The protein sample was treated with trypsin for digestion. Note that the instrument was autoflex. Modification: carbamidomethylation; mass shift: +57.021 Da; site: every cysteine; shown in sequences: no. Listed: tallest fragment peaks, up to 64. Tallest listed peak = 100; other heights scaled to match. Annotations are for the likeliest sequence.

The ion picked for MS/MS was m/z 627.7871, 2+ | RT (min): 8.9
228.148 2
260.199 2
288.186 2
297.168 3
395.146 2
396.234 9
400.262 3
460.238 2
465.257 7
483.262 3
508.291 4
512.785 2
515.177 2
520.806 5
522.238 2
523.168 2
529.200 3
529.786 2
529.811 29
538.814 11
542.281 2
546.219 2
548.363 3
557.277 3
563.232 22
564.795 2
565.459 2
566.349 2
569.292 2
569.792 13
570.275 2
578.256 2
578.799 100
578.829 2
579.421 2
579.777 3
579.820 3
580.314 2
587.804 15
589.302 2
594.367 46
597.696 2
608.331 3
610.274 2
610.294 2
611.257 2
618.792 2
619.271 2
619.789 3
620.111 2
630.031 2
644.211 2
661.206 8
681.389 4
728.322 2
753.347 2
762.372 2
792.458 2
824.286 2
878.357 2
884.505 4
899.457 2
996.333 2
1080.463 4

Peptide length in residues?
Its length is 10 residues.

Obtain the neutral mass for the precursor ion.
Neutral mass = 2 × (m/z − 1.00728) = 1253.560 Da.

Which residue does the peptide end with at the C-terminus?
The residue is arginine (R).

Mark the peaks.
| m/z | ion |
|---|---|
| 228.148 | b2 |
| 297.168 | b3-H3PO4 |
| 395.146 | b3 |
| 396.234 | b4-H3PO4 |
| 400.262 | y3 |
| 563.232 | b5-H3PO4 |
| 578.799 | parent-H3PO4++ |
| 594.367 | y5 |
| 618.792 | parent-H2O++ |
| 619.271 | parent-NH3++ |
| 661.206 | b5 |
| 1080.463 | b9 |

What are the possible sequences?
ARS[+79.9663]VS[+79.9663]PPPKR, 0.99

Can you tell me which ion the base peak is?
The peak at m/z 578.799 is assigned to parent-H3PO4++, which represents the whole peptide after loss of phosphoric acid.

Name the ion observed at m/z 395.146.
The identity of the m/z 395.146 peak is b3: the first 3 residues (ARS), charge 1+.

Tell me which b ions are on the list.
b2, b3, b5 and b9.

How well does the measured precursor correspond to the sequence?
The calculated m/z equals 627.7914; accordingly, the error equals -6.9 ppm.